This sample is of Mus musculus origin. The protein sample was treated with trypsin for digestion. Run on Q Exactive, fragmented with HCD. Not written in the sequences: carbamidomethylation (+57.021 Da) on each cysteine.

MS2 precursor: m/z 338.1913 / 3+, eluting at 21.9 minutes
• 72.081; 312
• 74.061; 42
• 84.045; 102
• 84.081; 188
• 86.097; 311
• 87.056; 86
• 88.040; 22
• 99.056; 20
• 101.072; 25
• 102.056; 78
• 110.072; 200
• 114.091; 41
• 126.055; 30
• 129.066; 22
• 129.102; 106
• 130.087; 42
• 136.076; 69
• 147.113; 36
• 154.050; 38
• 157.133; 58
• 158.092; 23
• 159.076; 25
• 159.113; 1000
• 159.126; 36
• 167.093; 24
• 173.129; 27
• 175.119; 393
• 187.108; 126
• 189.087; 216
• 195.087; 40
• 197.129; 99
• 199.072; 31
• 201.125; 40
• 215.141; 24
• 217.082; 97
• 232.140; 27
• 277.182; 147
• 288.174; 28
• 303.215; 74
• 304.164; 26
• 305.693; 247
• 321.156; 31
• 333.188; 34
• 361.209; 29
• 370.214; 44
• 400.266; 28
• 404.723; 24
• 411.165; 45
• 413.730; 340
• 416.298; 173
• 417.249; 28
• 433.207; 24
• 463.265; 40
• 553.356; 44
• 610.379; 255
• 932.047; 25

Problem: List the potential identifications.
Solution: SVSEGHLKR
Reliability: very likely
Close rivals: none found

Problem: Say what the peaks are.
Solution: 72.081 imm V, 84.045 imm E-18, 84.081 imm K-17, 86.097 imm L/I, 102.056 imm E, 110.072 imm H, 158.092 y1-17, 159.113 a2, 167.093 GH-28 internal, 175.119 y1, 187.108 b2, 189.087 SE-28 internal, 195.087 GH internal, 199.072 SE-18 internal, 217.082 SE internal, 277.182 y4^2, 303.215 y2, 305.693 y5^2, 361.209 y6-18^2, 370.214 y6^2, 404.723 y7-18^2, 411.165 SEGH internal, 413.730 y7^2, 416.298 y3, 463.265 y8^2, 553.356 y4, 610.379 y5

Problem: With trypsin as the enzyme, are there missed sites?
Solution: The sequence shows 1: after K8.

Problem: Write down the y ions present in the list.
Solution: y1, y2, y3, y4, y5, y6, y7 and y8.

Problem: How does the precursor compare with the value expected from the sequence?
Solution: Theoretical m/z = 338.1893, thus error = +5.8 ppm.